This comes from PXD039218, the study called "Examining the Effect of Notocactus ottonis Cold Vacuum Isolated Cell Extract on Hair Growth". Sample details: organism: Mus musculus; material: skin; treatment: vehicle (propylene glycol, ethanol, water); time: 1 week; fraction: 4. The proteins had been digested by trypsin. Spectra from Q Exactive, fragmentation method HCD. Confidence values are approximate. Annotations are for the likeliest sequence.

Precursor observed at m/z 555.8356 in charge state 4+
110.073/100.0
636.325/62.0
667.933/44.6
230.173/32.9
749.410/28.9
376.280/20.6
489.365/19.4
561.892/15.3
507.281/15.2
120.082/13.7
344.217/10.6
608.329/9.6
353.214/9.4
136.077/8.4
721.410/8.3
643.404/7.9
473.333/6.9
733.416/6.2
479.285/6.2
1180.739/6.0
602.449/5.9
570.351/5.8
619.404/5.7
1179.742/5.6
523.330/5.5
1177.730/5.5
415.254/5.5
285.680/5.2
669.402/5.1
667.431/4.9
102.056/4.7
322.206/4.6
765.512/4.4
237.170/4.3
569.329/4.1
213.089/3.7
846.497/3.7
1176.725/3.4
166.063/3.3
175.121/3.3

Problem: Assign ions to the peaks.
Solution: imm E at 102.056, imm H at 110.073, imm Y at 136.077, PD internal at 213.089, cleaved tag at 230.173, b1 at 344.217, y1 at 376.280, a2 at 479.285, y2 at 489.365, b2 at 507.281, y5^2+ at 561.892, PDK(+229.16) internal at 570.351, y3 at 602.449, a3 at 608.329, y6^2+ at 619.404, b3 at 636.325, y7^2+ at 667.933, a4 at 721.410, PDK(+229.16)Y internal at 733.416, b4 at 749.410, y4 at 765.512, PDK(+229.16)YI internal at 846.497

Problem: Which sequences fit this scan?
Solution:
1) (+229.16)-NYELHPDK(+229.16)YILK(+229.16)	0.99

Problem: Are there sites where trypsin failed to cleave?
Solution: The peptide has 1, after K8.

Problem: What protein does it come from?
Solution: Cathepsin D (Ctsd, P18242, Mus musculus), residues 344 to 355 (shared; other genes: 1).